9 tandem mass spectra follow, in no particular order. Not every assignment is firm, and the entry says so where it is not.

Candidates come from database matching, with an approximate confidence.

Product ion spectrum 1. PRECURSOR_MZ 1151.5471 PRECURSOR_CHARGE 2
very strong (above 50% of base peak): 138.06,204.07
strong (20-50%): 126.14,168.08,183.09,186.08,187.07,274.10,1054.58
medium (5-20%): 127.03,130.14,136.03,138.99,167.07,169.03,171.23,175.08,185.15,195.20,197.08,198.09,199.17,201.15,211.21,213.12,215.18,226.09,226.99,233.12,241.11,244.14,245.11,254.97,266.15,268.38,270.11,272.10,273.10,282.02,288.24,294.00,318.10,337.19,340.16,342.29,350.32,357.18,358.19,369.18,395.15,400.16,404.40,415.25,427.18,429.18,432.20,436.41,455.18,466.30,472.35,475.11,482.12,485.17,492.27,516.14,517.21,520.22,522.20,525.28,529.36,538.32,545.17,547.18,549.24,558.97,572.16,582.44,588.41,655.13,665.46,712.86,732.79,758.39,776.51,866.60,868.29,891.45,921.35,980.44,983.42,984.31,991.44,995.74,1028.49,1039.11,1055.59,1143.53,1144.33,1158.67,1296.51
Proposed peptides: none found

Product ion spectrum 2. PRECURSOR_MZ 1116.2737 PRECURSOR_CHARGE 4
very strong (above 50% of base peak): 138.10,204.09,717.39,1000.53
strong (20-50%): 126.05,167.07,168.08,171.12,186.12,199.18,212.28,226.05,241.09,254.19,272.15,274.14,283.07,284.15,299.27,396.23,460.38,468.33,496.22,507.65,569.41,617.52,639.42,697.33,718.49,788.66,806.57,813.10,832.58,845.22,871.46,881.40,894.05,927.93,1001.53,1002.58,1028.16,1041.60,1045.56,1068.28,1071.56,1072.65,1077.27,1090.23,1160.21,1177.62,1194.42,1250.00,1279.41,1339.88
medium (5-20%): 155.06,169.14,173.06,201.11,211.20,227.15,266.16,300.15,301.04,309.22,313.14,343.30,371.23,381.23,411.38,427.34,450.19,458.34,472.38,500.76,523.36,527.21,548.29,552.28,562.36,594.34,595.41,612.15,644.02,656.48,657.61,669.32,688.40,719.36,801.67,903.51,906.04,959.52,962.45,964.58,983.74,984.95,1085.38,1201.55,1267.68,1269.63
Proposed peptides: no peptide assigned

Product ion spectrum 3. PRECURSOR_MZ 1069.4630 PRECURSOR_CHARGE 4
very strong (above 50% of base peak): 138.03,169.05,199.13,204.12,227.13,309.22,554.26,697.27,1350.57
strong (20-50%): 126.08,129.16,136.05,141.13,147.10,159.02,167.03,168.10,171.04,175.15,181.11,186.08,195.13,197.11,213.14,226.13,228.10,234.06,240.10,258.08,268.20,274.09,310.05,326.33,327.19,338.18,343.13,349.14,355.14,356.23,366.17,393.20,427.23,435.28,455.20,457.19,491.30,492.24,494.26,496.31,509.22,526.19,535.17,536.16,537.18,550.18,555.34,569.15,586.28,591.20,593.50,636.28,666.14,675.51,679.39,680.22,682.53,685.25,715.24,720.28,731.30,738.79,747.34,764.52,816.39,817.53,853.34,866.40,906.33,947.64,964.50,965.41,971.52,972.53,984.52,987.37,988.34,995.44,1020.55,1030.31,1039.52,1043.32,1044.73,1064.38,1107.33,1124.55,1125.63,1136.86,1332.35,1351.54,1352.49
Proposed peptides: unidentified

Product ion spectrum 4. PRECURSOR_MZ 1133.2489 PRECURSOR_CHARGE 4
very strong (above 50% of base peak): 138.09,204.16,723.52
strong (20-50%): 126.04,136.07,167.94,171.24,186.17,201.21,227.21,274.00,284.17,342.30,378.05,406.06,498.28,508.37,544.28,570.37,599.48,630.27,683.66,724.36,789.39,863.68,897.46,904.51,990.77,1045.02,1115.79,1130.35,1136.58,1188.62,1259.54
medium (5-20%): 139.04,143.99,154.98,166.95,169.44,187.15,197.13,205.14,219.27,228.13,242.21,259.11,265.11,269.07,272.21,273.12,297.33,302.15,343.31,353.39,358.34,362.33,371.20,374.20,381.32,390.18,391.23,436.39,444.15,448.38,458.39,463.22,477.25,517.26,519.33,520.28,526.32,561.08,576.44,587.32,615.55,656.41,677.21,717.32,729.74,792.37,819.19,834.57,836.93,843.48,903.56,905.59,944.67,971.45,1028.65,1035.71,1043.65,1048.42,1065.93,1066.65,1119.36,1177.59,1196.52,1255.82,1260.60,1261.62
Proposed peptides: none found

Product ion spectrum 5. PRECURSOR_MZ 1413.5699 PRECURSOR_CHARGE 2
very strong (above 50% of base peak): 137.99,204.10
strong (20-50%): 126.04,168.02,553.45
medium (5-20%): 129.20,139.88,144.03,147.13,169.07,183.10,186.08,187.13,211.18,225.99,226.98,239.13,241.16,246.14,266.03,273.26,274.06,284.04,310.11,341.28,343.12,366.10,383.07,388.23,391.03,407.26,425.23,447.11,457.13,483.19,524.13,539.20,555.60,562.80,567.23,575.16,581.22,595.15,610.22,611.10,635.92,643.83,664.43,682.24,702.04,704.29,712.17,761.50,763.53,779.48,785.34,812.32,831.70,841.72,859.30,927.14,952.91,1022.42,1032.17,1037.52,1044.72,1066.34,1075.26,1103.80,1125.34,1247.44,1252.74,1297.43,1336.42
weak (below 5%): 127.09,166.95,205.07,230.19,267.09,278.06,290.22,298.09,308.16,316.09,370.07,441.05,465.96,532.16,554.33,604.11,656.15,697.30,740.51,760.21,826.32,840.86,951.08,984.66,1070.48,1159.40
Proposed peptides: unassigned

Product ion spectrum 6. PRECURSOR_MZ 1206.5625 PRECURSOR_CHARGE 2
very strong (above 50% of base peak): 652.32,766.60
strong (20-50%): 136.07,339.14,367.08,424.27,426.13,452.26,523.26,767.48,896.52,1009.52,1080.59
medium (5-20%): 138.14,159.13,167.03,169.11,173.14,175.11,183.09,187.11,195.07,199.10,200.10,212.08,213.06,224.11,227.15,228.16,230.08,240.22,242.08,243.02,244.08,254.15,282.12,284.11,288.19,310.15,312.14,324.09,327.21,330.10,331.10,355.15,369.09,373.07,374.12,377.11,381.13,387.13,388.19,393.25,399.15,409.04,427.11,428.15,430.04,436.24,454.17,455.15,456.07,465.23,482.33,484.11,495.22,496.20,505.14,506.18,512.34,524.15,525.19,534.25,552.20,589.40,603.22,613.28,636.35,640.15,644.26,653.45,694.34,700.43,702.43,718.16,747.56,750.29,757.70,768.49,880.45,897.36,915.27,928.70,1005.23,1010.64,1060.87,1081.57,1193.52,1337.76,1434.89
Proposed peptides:
#1 (pyro)-QES(ph)GSSLEPPSGLALEDGAHVLR: 65%
#2 (pyro)-QESGS(ph)SLEPPSGLALEDGAHVLR: 20%
#3 (pyro)-QESGSS(ph)LEPPSGLALEDGAHVLR: 10%
The fragments leave the site open.
Fragment ions for the leading candidate: y1 at 175.11, a2 at 213.06, b2-17 at 224.11, y2 at 288.19, b3-98 at 310.15, b4-98 at 367.08, y3 at 387.13, b5-98 at 454.17, b4 at 465.23, b5 at 552.20, y6 at 652.32, y6 iso1 at 653.45, y7-17 at 750.29, y15^2 at 766.60, b9-98 at 880.45, y8 at 896.52, y8 iso1 at 897.36, y9 at 1009.52, y9 iso1 at 1010.64, y10 at 1080.59, y10 iso1 at 1081.57, y11 at 1193.52, y13 at 1337.76, y14 at 1434.89

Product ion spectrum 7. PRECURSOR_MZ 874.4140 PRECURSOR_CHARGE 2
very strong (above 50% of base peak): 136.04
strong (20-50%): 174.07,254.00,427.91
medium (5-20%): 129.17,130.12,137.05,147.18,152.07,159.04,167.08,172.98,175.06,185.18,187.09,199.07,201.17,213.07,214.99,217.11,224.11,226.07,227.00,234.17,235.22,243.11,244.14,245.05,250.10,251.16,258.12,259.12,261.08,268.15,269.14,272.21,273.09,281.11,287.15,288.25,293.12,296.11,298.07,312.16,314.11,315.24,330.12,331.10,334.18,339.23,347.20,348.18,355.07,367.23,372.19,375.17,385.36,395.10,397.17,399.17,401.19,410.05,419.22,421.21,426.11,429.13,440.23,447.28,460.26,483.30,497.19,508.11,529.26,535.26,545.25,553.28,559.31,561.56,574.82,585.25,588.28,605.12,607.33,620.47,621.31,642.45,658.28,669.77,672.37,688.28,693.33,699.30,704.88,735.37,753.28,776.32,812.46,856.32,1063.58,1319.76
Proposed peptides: no confident match

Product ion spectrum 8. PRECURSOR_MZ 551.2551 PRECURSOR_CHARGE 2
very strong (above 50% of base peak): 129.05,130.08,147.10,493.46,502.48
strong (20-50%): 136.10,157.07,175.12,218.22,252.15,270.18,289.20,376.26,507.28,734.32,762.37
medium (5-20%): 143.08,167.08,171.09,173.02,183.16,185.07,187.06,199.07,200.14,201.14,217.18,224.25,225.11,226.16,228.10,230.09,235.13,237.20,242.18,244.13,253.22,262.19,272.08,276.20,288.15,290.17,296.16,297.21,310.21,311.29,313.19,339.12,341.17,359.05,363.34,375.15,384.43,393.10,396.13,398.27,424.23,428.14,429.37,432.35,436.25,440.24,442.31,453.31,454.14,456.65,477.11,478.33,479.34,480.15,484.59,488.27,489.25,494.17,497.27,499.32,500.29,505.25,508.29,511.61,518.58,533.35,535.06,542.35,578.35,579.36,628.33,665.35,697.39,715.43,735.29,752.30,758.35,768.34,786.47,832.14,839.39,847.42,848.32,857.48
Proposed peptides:
#1 (ac)-KVS(ph)SASLC(cam)K: 55%
#2 K(ac)VS(ph)SASLC(cam)K: 35%
The fragments leave the site open.
Fragment ions for the leading candidate: y1-18 at 129.05, a1 at 143.08, y1 at 147.10, b1 at 171.09, a2 at 242.18, b2-18 at 252.15, b2 at 270.18, b3-98 at 339.12, b5-98 at 497.27, parent-98^2 at 502.48, y4 at 507.28, parent-18^2 at 542.35, y5 at 578.35, y6 at 665.35, b7-98 at 697.39, y7-98 at 734.32, y7-98 iso1 at 735.29, b8-98 at 857.48

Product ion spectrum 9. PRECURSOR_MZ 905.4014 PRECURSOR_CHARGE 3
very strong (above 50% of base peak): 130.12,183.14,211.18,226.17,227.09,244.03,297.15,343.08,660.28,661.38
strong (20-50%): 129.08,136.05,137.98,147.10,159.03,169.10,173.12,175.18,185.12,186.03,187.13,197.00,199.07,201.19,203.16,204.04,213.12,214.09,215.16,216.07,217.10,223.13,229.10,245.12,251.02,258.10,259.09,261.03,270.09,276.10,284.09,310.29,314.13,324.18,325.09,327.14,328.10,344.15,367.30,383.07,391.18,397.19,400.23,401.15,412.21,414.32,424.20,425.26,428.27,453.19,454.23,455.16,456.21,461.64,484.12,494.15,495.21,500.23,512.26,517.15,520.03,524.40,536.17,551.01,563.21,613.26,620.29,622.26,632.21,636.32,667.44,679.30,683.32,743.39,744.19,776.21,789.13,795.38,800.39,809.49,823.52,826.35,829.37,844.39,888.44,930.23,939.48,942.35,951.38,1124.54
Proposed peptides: no peptide assigned

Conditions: This one is from Mus musculus. Instrument used: Orbitrap Fusion Lumos. MS2 resolution: low (0.5 m/z tolerance).